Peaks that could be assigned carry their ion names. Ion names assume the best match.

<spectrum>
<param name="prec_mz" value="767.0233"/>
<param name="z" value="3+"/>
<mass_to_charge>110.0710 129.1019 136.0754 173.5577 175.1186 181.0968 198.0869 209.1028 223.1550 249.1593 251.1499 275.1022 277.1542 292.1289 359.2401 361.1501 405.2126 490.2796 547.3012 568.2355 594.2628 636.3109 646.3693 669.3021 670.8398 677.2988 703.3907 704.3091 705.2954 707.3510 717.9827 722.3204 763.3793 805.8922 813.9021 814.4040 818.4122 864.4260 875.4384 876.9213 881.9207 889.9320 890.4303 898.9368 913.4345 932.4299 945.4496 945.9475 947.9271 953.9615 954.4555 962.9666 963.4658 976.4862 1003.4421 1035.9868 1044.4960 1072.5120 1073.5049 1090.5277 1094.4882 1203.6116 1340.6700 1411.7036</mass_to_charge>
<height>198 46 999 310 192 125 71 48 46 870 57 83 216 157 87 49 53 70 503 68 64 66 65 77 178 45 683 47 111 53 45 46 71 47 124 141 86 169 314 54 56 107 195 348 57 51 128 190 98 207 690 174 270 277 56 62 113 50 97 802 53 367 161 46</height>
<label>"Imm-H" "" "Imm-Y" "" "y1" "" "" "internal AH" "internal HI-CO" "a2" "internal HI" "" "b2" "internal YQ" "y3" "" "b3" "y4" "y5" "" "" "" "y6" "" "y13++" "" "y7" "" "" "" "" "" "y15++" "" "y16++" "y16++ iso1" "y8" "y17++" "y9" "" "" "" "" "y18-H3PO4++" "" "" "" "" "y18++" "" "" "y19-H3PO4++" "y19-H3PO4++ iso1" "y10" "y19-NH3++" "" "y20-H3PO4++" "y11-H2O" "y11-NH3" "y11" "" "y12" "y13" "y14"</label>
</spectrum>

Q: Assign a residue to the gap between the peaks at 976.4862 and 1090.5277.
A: A gap of 114.0415 fits asparagine (N), residue mass 114.0429.

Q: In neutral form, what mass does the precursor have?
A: 2298.048 Da, which is the difference m/z − 1.00728 multiplied by 3.

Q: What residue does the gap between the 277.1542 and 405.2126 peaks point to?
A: The interval measures 128.0584 and matches glutamine (Q), residue mass 128.0586.

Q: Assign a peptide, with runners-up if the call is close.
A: IYQS[Phospho]TTNAHINTGDGVGMAIR, probability 95% or IYQST[Phospho]TNAHINTGDGVGMAIR, probability 5%
The fragments leave the site open.

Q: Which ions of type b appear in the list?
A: b2 and b3.

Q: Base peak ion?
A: m/z 136.0754 corresponds to Imm-Y, i.e. the immonium ion of tyrosine.

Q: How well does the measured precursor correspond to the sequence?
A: The calculated m/z is 767.0227, so the error is +0.7 ppm.